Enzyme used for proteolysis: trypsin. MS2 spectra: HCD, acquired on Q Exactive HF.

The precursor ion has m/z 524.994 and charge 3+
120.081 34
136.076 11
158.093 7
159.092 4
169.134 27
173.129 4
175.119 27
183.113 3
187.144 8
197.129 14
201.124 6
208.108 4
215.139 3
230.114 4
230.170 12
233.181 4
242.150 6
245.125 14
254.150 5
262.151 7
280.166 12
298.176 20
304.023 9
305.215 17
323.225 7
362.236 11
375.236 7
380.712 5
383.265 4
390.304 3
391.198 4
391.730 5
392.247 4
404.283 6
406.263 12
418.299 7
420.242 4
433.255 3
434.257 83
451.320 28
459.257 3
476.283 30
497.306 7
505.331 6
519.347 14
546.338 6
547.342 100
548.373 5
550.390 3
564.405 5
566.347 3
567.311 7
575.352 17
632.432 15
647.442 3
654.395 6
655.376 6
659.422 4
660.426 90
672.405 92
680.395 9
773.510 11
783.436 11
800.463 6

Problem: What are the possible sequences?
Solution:
1) [TMTpro]-ELLLQPVTISR [99%]

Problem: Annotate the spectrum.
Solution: 158.093 y1-NH3, 169.134 internal PV-CO, 173.129 internal VT-CO, 175.119 y1, 183.113 internal VT-H2O, 187.144 internal TI-CO, 197.129 internal PV, 201.124 internal VT, 215.139 internal TI, 242.150 internal LQ, 245.125 y2-NH3, 262.151 y2, 280.166 internal PVT-H2O, 298.176 internal PVT, 305.215 tag ion, 375.236 y3, 391.730 y7-H2O++, 406.263 a1, 434.257 b1, 459.257 y4-NH3, 476.283 y4, 519.347 a2, 547.342 b2, 575.352 y5, 632.432 a3, 654.395 y6-H2O, 655.376 y6-NH3, 660.426 b3, 672.405 y6, 773.510 b4, 783.436 y7-NH3, 800.463 y7

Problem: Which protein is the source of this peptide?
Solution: Actin related protein 2/3 complex, subunit 4 (Arpc4, A0ABZ3NNN1), residues 45 to 55.